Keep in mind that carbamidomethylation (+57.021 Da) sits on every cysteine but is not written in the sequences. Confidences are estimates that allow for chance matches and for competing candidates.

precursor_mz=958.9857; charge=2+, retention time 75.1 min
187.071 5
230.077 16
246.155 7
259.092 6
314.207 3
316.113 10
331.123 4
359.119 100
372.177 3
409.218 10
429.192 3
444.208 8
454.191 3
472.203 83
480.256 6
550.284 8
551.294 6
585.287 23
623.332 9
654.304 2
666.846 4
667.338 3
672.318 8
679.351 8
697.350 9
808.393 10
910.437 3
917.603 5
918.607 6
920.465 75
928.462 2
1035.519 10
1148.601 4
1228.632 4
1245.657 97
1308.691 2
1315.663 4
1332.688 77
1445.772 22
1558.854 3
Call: (+43.01)-GEELLSPLNLEQAAYAR
Posterior probability: 99%
Alternatives: -
Calculated mass: 1915.9640 Da | Mass error: -3.7 ppm | From protein: Unconventional myosin-Ic (MYO1C, O00159) | Species: Homo sapiens | Residues whose order the peaks leave open: G1-E2, N9-L10, A16-R17
What each peak is:
246.155,y2
409.218,y3
480.256,y4
551.294,y5
679.351,y6
808.393,y7
1035.519,y9
1148.601,y10
1245.657,y11
623.332,y11²⁺
1332.688,y12
666.846,y12²⁺
1445.772,y13
1558.854,y14
230.077,b2
359.119,b3
472.203,b4
585.287,b5
672.318,b6
1228.632,y11-NH3
1315.663,y12-NH3
454.191,b4-H2O
654.304,b6-H2O
331.123,a3
444.208,a4
259.092,internal-EE
314.207,internal-LLS
372.177,internal-EEL

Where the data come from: Organism: Homo sapiens. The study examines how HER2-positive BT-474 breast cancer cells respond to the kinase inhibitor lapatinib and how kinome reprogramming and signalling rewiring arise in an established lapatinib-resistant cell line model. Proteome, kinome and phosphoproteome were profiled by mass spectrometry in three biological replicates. Proteins were proteolysed with trypsin. The technique used to fragment the peptides was HCD.